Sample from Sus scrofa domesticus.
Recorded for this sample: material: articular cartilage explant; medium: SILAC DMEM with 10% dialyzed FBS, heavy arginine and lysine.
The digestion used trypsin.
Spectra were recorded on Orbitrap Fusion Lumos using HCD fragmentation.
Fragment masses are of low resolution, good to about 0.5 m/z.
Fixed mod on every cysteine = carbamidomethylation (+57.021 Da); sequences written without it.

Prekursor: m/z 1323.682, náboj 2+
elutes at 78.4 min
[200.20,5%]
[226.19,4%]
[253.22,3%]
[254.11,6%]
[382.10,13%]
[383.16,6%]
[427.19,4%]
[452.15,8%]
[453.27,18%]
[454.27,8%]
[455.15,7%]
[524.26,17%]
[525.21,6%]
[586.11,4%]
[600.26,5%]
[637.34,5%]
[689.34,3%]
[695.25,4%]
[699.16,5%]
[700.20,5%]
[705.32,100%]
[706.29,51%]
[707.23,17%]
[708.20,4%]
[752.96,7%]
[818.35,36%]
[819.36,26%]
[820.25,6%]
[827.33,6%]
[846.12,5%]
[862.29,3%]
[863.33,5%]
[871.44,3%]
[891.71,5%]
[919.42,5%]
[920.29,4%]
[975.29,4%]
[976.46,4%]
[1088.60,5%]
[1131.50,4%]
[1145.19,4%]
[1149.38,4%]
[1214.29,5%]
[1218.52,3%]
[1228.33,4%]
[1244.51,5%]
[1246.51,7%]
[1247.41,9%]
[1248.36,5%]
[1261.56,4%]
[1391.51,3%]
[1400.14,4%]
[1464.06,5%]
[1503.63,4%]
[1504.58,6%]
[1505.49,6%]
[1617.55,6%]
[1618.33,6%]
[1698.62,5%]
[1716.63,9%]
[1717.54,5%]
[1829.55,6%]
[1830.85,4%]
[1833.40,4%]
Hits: {"ILDEEVFEGDVQELVIIPGVQAAY": "probable, 90%"}
PTMs: none
Termini: one end was not made by the enzyme
Residues the ladder does not order: I1-E5, F7-E8, G9-V11, Q12-E13, L14-I16, P18-V20, Q21-A22, A23-Y24
Fragment matches: y2+ at 253.22, y4+ at 452.15, b4-H2O+ at 453.27, b5+ at 600.26, b6+ at 699.16, y7+ at 705.32, y7+ isotope at 706.29, y8+ at 818.35, b8+ at 975.29, a11+ at 1218.52, b11+ at 1246.51, b13+ at 1503.63, b15-NH3+ at 1698.62